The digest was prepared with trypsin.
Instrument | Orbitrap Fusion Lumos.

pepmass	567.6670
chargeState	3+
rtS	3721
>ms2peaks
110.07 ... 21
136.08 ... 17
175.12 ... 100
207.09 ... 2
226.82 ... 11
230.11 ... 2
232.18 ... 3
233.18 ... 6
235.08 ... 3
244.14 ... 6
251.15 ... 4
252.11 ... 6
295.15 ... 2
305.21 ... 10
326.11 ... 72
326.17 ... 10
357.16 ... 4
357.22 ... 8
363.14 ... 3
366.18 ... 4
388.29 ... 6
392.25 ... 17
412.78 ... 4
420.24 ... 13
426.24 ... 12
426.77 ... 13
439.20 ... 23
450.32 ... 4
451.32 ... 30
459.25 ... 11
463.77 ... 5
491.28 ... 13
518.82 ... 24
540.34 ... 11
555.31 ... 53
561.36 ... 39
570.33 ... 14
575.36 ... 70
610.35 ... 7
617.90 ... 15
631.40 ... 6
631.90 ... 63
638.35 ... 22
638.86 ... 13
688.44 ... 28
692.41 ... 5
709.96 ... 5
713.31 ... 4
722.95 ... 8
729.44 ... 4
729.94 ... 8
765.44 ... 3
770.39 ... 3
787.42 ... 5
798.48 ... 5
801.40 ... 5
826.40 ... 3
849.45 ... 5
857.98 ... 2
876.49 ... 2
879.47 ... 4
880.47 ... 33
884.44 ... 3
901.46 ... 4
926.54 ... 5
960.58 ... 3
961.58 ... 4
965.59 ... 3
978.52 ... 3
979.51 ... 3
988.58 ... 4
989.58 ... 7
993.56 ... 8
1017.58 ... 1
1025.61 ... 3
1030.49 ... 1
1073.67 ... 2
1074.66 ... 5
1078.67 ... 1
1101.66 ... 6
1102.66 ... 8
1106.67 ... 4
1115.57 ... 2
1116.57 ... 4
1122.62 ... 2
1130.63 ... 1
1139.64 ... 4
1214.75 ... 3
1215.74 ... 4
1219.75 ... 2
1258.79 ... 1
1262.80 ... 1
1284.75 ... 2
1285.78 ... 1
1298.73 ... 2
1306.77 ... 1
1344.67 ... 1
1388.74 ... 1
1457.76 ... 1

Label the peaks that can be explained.
y1 = 175.12; y2 = 326.11; y3 = 439.20; y7 = 849.45; b1 = 420.24; b2^2 = 426.77; b4^2 = 518.82; b5^2 = 575.36; b6 = 1262.80; b6^2 = 631.90; b7^2 = 688.44; a1 = 392.25; tag ion = 305.21

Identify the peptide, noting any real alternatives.
[TMTpro]-DK[TMTpro]PSLIIC[Trioxidation]R (0.90)

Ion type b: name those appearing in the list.
b1, b2, b4, b5, b6 and b7.

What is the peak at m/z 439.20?
The m/z 439.20 peak is y3, meaning the last 3 residues (ICR), charge 1+.